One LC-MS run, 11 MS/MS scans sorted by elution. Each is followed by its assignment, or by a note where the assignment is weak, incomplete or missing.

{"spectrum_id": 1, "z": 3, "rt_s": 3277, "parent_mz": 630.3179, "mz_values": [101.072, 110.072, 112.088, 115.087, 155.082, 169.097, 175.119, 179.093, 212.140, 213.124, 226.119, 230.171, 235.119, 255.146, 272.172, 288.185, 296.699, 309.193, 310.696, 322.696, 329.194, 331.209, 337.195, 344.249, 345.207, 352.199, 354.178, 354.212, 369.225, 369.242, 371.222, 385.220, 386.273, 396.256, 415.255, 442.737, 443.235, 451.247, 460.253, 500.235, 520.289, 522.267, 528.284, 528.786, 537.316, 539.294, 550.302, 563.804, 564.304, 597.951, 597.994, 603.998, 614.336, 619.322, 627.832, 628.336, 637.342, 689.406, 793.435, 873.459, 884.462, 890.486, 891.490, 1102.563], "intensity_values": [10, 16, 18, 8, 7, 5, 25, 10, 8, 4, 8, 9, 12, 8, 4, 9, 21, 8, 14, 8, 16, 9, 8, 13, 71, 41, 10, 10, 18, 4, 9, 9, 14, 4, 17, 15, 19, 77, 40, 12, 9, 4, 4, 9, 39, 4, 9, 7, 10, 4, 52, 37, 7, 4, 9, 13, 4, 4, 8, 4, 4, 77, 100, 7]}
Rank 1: (+229.16)-RPHS(+79.97)PDPGAQPAPPR, probability 99%
Source protein: Selenoprotein N (Selenon, D3Z2R5); Position in protein: 10-24; Taxon: Mus musculus; Precursor neutral mass: 1887.932 Da; Order not fixed by the main ion series: P2-H3, P5-D6, G8-Q10, P11-A12
Matched peaks:
175.119 y1
272.172 y2
369.225 y3
537.316 y5
793.435 y8
890.486 y9
1102.563 y11
386.273 b1
310.696 b3^2+
500.235 b6^2+
255.146 y2-NH3
352.199 y3-NH3
520.289 y5-NH3
873.459 y9-NH3
689.406 b4-H3PO4
345.207 b4-H3PO4^2+
451.247 b6-H3PO4^2+
528.284 b8-H3PO4^2+
563.804 b9-H3PO4^2+
627.832 b10-H3PO4^2+
155.082 PG internal
169.097 PA internal
226.119 QP internal
235.119 PH internal
354.178 PGAQ internal
522.267 PGAQPA internal
101.072 Imm-Q
110.072 Imm-H
112.088 Imm-R-NH3
230.171 whole tag
628.336 b10-H3PO4^2+ isotope

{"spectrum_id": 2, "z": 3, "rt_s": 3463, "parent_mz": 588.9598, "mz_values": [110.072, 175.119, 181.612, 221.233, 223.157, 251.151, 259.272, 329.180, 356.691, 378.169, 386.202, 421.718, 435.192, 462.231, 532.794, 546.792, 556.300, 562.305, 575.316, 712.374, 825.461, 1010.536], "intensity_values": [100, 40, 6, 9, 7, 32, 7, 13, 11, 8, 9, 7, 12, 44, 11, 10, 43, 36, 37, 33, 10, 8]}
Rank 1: (+229.16)-S(+79.97)RSDNALHLASER, probability 55%; alternatively (+229.16)-SRS(+79.97)DNALHLASER, probability 45%
Too few site-determining ions to place the modification firmly.
Source protein: Prickle-like protein 2 (Prickle2, Q80Y24); Position in protein: 694-706; Taxon: Mus musculus; Precursor neutral mass: 1763.858 Da
Matched peaks for the first candidate:
175.119 y1
462.231 y4
575.316 y5
712.374 y6
356.691 y6^2+
825.461 y7
1010.536 y9
378.169 b4^2+
435.192 b5^2+
329.180 b4-H3PO4^2+
386.202 b5-H3PO4^2+
421.718 b6-H3PO4^2+
546.792 b8-H3PO4^2+
556.300 prec-H3PO4^3+
223.157 LH-CO internal
251.151 LH internal
110.072 Imm-H

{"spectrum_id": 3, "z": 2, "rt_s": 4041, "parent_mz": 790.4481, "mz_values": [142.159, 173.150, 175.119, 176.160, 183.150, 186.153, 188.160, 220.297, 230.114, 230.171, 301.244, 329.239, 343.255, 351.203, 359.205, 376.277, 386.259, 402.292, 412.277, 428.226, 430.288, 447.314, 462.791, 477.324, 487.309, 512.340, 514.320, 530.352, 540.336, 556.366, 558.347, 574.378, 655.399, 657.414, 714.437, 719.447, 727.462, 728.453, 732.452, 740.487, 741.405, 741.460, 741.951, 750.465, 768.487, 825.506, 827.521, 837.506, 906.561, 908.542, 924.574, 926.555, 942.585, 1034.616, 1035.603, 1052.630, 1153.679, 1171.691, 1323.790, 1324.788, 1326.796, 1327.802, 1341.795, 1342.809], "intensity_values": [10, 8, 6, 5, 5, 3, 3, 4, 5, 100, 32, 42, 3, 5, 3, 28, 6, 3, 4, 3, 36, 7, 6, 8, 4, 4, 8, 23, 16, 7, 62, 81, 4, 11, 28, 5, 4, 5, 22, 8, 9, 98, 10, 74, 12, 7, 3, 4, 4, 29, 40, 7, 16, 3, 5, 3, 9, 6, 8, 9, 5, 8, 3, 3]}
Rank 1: (+229.16)-VTQPLGT(+79.97)PTK(+229.16), probability 99%
Precursor neutral mass: 1578.882 Da; Order not fixed by the main ion series: none
Matched peaks:
376.277 y1
477.324 y2
574.378 y3
329.239 b1
430.288 b2
558.347 b3
655.399 b4
768.487 b5
825.506 b6
556.366 y3-H2O
657.414 y4-H3PO4
714.437 y5-H3PO4
827.521 y6-H3PO4
924.574 y7-H3PO4
462.791 y7-H3PO4^2+
1052.630 y8-H3PO4
1153.679 y9-H3PO4
412.277 b2-H2O
540.336 b3-H2O
908.542 b7-H3PO4
301.244 a1
402.292 a2
530.352 a3
740.487 a5
741.460 prec-H3PO4^2+
230.114 TQ internal
230.171 whole tag

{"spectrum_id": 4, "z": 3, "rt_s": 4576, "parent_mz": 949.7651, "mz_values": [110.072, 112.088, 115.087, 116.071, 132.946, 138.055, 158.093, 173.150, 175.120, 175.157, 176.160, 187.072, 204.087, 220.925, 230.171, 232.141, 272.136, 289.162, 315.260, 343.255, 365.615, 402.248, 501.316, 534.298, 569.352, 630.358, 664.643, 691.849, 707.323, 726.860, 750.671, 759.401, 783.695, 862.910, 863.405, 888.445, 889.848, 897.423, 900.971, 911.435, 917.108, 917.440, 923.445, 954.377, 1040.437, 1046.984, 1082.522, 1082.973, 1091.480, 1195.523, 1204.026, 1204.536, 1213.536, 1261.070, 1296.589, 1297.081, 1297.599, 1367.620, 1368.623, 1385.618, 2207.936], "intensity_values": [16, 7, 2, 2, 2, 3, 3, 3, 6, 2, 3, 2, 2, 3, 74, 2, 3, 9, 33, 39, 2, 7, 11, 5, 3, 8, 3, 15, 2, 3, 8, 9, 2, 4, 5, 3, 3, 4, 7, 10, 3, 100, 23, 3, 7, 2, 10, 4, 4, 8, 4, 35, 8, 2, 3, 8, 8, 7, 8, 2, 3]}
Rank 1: (+229.16)-LPENGGNRAEDS(+79.97)SEGHEEEVLGGR, probability 55%; alternatively (+229.16)-LPENGGNRAEDSS(+79.97)EGHEEEVLGGR, probability 40%
Too few site-determining ions to place the modification firmly.
Source protein: Receptor-type tyrosine-protein phosphatase-like N (Ptprn, Q60673); Position in protein: 296-319; Taxon: Mus musculus; Precursor neutral mass: 2846.273 Da
Matched peaks for the first candidate:
175.120 y1
232.141 y2
289.162 y3
402.248 y4
501.316 y5
630.358 y6
759.401 y7
888.445 y8
1082.522 y10
343.255 b1
569.352 b3
534.298 b8^2+
691.849 b11^2+
158.093 y1-NH3
272.136 y3-NH3
1367.620 y13-H3PO4
1204.026 y23-H3PO4^2+
862.910 b15-H3PO4^2+
315.260 a1
917.108 prec-H3PO4^3+
110.072 Imm-H
112.088 Imm-R-NH3
230.171 whole tag
863.405 b15-H3PO4^2+ isotope
1368.623 y13-H3PO4 isotope

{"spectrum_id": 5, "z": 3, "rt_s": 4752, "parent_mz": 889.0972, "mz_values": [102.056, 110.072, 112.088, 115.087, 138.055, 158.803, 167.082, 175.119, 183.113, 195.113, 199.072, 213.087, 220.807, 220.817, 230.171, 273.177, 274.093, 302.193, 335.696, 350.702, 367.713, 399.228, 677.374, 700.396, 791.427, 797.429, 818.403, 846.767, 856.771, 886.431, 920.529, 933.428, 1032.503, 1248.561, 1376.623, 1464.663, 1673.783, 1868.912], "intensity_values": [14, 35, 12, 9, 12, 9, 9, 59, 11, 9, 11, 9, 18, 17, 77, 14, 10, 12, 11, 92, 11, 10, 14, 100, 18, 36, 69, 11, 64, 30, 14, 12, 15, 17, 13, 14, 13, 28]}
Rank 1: (+229.16)-SARSS(+79.97)PPPLSGASEVDAGELGSER, probability 65%; alternatively (+229.16)-SARS(+79.97)SPPPLSGASEVDAGELGSER, probability 15%; alternatively (+229.16)-S(+79.97)ARSSPPPLSGASEVDAGELGSER, probability 10%
Too few site-determining ions to place the modification firmly.
Source protein: Protein C-mannosyl-transferase DPY19L1 (Dpy19l1, A6X919); Position in protein: 19-42; Taxon: Mus musculus; Precursor neutral mass: 2664.270 Da
Matched peaks for the first candidate:
175.119 y1
818.403 y8
933.428 y9
1032.503 y10
1248.561 y12
1376.623 y14
1673.783 y17
700.396 b5-H3PO4
350.702 b5-H3PO4^2+
399.228 b6-H3PO4^2+
195.113 PP internal
102.056 Imm-E
112.088 Imm-R-NH3
230.171 whole tag

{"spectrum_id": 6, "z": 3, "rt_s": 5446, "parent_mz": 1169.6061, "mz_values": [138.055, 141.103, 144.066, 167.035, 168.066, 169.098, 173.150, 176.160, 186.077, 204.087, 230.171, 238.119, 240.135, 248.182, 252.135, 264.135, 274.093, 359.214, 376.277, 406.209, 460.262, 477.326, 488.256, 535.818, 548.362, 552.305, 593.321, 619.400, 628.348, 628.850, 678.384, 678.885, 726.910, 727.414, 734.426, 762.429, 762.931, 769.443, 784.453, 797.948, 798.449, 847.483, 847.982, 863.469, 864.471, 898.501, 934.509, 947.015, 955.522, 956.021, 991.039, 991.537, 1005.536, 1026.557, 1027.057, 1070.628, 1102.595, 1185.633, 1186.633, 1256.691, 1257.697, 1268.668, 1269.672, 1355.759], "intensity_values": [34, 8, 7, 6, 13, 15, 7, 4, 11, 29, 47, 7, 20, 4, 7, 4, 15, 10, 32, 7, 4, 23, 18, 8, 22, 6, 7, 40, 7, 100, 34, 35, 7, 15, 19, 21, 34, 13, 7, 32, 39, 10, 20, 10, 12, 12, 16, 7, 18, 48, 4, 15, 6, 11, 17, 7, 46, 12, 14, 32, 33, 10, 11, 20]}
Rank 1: (+229.16)-EEPK(+229.16)QADVPAAVTDAAATT(+79.97)PAAEDAATK(+229.16), probability 98%
Source protein: Neuromodulin (Gap43, P06837); Position in protein: 154-181; Taxon: Mus musculus; Precursor neutral mass: 3505.796 Da; Order not fixed by the main ion series: P3-Q5, A6-D7, T13-D14, A17-T19
Matched peaks:
376.277 y1
477.326 y2
548.362 y3
619.400 y4
734.426 y5
863.469 y6
934.509 y7
1005.536 y8
1102.595 y9
359.214 b1
488.256 b2
1070.628 b5
535.818 b5^2+
1256.691 b7
628.850 b7^2+
1355.759 b8
678.384 b8^2+
726.910 b9^2+
762.429 b10^2+
797.948 b11^2+
847.483 b12^2+
955.522 b14^2+
991.039 b15^2+
1026.557 b16^2+
1185.633 y10-H3PO4
593.321 y10-H3PO4^2+
947.015 b14-NH3^2+
460.262 a2
141.103 PA-CO internal
169.098 PA internal
240.135 PAA internal
769.443 PK(+229.16)QAD internal
230.171 whole tag
678.885 b8^2+ isotope
762.931 b10^2+ isotope
798.449 b11^2+ isotope
847.982 b12^2+ isotope
1027.057 b16^2+ isotope
1186.633 y10-H3PO4 isotope
1257.697 b7 isotope

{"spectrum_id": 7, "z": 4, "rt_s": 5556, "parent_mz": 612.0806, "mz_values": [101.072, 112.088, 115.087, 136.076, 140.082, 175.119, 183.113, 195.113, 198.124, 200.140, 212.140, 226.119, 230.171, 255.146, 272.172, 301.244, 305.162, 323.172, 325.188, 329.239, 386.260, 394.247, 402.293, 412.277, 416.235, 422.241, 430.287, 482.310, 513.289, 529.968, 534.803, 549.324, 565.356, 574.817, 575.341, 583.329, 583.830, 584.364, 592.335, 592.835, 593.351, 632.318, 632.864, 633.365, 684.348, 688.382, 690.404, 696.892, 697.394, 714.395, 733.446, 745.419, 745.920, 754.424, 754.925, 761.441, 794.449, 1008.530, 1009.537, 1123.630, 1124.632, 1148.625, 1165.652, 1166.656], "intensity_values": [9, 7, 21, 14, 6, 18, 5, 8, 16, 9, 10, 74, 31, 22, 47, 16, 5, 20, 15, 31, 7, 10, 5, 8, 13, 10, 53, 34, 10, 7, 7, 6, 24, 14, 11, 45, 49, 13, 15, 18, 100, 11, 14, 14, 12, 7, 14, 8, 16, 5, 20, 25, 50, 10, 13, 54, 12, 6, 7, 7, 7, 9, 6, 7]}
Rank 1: (+229.16)-VTYPAPPQVPPTRYS(+79.97)PIPR, probability 95%; alternatively (+229.16)-VTYPAPPQVPPT(+79.97)RYSPIPR, probability 5%
Too few site-determining ions to place the modification firmly.
Source protein: Disks large homolog 3 (Dlg3, P70175); Position in protein: 372-390; Taxon: Mus musculus; Precursor neutral mass: 2444.293 Da; Order not fixed by the main ion series: P6-V9, P10-S15, P16-I17
Matched peaks for the first candidate:
175.119 y1
272.172 y2
482.310 y4
632.318 y10^2+
329.239 b1
430.287 b2
593.351 b3
690.404 b4
761.441 b5
255.146 y2-NH3
714.395 y6-H3PO4
534.803 y9-H3PO4^2+
583.329 y10-H3PO4^2+
632.864 y11-H3PO4^2+
696.892 y12-H3PO4^2+
745.419 y13-H3PO4^2+
412.277 b2-H2O
575.341 b3-H2O
1165.652 b9-NH3
301.244 a1
402.293 a2
565.356 a3
733.446 a5
195.113 PP internal
198.124 PQ-CO internal
226.119 PQ internal
323.172 PPQ internal
325.188 PQV internal
422.241 PPQV internal
101.072 Imm-Q
112.088 Imm-R-NH3
136.076 Imm-Y
230.171 whole tag
583.830 y10-H3PO4^2+ isotope
633.365 y11-H3PO4^2+ isotope
1166.656 b9-NH3 isotope

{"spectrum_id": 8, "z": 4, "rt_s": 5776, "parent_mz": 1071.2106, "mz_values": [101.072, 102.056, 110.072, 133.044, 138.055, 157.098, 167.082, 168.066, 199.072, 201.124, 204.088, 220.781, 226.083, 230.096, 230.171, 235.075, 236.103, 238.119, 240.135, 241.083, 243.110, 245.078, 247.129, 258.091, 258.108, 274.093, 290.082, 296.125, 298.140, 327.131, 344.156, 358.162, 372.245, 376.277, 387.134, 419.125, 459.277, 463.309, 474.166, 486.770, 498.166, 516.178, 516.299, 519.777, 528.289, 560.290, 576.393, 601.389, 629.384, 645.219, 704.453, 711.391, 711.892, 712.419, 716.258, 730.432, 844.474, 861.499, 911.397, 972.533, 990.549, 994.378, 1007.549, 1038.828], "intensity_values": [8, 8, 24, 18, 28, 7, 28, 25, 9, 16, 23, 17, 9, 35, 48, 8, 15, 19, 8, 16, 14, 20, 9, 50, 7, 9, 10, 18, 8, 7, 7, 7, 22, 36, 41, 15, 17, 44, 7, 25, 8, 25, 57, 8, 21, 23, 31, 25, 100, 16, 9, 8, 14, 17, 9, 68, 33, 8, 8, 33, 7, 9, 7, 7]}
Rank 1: (+229.16)-AASGITNQM(+15.99)SIDELSPC(+57.02)EEEAPSS(+79.97)PAEDEHNQNGNLD, probability 45%; alternatively (+229.16)-AASGITNQM(+15.99)SIDELS(+79.97)PC(+57.02)EEEAPSSPAEDEHNQNGNLD, probability 25%; alternatively (+229.16)-AASGITNQM(+15.99)SIDELSPC(+57.02)EEEAPS(+79.97)SPAEDEHNQNGNLD, probability 10%; alternatively (+229.16)-AASGITNQM(+15.99)S(+79.97)IDELSPC(+57.02)EEEAPSSPAEDEHNQNGNLD, probability 5%
Too few site-determining ions to place the modification firmly.
Source protein: Dual specificity calcium/calmodulin-dependent 3',5'-cyclic nucleotide phosphodiesterase 1B (Pde1b, Q01065); Position in protein: 499-535; Taxon: Mus musculus; Precursor neutral mass: 4280.813 Da
Matched peaks for the first candidate:
247.129 y2
911.397 y8
372.245 b2
459.277 b3
516.299 b4
629.384 b5
730.432 b6
844.474 b7
972.533 b8
712.419 b6-H2O
601.389 a5
298.140 EAP internal
344.156 TNQ internal
358.162 IDE internal
387.134 PC(+57.02)E internal
419.125 C(+57.02)EE internal
474.166 SPC(+57.02)E internal
516.178 PC(+57.02)EE internal
645.219 PC(+57.02)EEE internal
716.258 PC(+57.02)EEEA internal
101.072 Imm-Q
102.056 Imm-E
110.072 Imm-H
133.044 Imm-C(cam)
230.171 whole tag

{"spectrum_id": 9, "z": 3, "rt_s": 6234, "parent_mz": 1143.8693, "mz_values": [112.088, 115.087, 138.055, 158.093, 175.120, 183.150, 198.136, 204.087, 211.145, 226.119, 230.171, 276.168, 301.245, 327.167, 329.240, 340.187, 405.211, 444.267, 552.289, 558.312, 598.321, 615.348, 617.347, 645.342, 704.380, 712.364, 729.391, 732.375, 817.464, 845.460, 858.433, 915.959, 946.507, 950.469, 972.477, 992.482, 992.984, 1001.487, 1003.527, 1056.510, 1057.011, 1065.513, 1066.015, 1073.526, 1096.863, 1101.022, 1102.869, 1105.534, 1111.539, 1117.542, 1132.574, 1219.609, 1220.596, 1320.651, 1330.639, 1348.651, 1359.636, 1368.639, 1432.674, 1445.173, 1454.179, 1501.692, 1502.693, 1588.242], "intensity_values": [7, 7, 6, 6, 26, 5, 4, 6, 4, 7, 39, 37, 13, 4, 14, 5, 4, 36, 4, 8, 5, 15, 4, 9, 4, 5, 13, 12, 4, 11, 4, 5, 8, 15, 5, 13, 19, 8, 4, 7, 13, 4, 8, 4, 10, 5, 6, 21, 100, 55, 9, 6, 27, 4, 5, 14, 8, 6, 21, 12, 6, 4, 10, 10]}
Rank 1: (+229.16)-VDNSSLTGESEPQTRS(+79.97)PDFTNENPLETR, probability 99%
Source protein: Sodium/potassium-transporting ATPase subunit alpha-1 (Atp1a1, Q8VDN2); Position in protein: 213-240; Taxon: Mus musculus; Precursor neutral mass: 3428.586 Da; Order not fixed by the main ion series: P12-R15, P17-D18, P24-L25
Matched peaks:
175.120 y1
276.168 y2
405.211 y3
615.348 y5
729.391 y6
858.433 y7
972.477 y8
1073.526 y9
1220.596 y10
1432.674 y12
329.240 b1
444.267 b2
558.312 b3
645.342 b4
732.375 b5
845.460 b6
946.507 b7
1003.527 b8
1132.574 b9
1219.609 b10
1348.651 b11
915.959 b15^2+
158.093 y1-NH3
598.321 y5-NH3
712.364 y6-NH3
1501.692 y13-H3PO4
992.482 y17-H3PO4^2+
1057.011 y18-H3PO4^2+
1330.639 b11-H2O
950.469 b16-H3PO4^2+
301.245 a1
617.347 a4
704.380 a5
817.464 a6
1320.651 a11
183.150 PL-CO internal
211.145 PL internal
226.119 PQ internal
327.167 PQT internal
340.187 PLE internal
112.088 Imm-R-NH3
230.171 whole tag
992.984 y17-H3PO4^2+ isotope

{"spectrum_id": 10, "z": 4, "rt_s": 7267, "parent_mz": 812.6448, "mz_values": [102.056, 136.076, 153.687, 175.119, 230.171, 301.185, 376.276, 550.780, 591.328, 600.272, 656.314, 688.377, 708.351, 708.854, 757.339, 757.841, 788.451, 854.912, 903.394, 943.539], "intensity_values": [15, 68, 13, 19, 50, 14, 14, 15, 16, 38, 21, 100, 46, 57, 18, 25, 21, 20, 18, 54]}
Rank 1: (+229.16)-SQRIS(+79.97)DSDISDYEVDDGIGVVPPVGYR, probability 45%; alternatively (+229.16)-SQRISDS(+79.97)DISDYEVDDGIGVVPPVGYR, probability 40%
Too few site-determining ions to place the modification firmly.
Source protein: Regulating synaptic membrane exocytosis protein 1 (Rims1, Q99NE5); Position in protein: 736-762; Taxon: Mus musculus; Precursor neutral mass: 3246.550 Da
Matched peaks for the first candidate:
175.119 y1
591.328 y5
688.377 y6
943.539 y9
301.185 b3^2+
656.314 b9^2+
757.339 b11^2+
903.394 b13^2+
550.780 b8-H3PO4^2+
708.351 b11-H3PO4^2+
102.056 Imm-E
136.076 Imm-Y
230.171 whole tag
708.854 b11-H3PO4^2+ isotope
757.841 b11^2+ isotope

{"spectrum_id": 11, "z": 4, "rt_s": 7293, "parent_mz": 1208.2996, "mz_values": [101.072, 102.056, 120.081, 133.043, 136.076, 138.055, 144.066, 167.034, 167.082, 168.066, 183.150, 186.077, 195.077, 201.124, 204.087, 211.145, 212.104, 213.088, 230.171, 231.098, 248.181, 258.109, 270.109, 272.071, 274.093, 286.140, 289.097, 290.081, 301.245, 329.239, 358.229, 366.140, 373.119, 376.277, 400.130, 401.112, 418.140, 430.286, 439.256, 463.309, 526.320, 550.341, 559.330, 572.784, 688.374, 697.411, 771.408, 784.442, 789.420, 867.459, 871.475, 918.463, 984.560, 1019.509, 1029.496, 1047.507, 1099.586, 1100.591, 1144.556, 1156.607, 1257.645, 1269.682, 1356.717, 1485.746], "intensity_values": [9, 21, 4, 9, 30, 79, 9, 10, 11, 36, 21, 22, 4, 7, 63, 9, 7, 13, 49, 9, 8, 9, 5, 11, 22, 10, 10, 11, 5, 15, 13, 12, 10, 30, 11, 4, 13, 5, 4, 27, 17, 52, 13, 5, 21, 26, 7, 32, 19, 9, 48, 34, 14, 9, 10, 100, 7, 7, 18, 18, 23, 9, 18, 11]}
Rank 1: (+229.16)-VTEETEEPIVEC(+57.02)QEC(+57.02)ETEVS(+79.97)PSQTGGSSGDLGDISSFSSK(+229.16), probability 50%; alternatively (+229.16)-VTEETEEPIVEC(+57.02)QEC(+57.02)ETEVSPS(+79.97)QTGGSSGDLGDISSFSSK(+229.16), probability 10%; alternatively (+229.16)-VTEETEEPIVEC(+57.02)QEC(+57.02)ETEVSPSQTGGS(+79.97)SGDLGDISSFSSK(+229.16), probability 10%; alternatively (+229.16)-VTEETEEPIVEC(+57.02)QEC(+57.02)ETEVSPSQTGGSS(+79.97)GDLGDISSFSSK(+229.16), probability 10%
Too few site-determining ions to place the modification firmly.
Precursor neutral mass: 4829.169 Da
Matched peaks for the first candidate:
376.277 y1
463.309 y2
550.341 y3
697.411 y4
784.442 y5
871.475 y6
984.560 y7
1099.586 y8
1156.607 y9
1269.682 y10
329.239 b1
430.286 b2
559.330 b3
688.374 b4
789.420 b5
918.463 b6
1047.507 b7
1144.556 b8
1257.645 b9
1356.717 b10
1485.746 b11
771.408 b5-H2O
1029.496 b7-H2O
301.245 a1
1019.509 a7
183.150 PI-CO internal
201.124 IS internal
211.145 PI internal
213.088 TE-H2O internal
231.098 TE internal
258.109 QE internal
272.071 EC(+57.02)-H2O internal
286.140 GDL internal
289.097 C(+57.02)Q internal
290.081 EC(+57.02) internal
400.130 EC(+57.02)Q-H2O internal
418.140 EC(+57.02)Q internal
439.256 EPIV internal
101.072 Imm-Q
102.056 Imm-E
120.081 Imm-F
133.043 Imm-C(cam)
230.171 whole tag
1100.591 y8 isotope

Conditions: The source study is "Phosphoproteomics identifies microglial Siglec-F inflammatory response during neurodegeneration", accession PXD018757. The sample analysed here came from Mus musculus. The peptides come from proteins digested with trypsin. Dissociation method: HCD.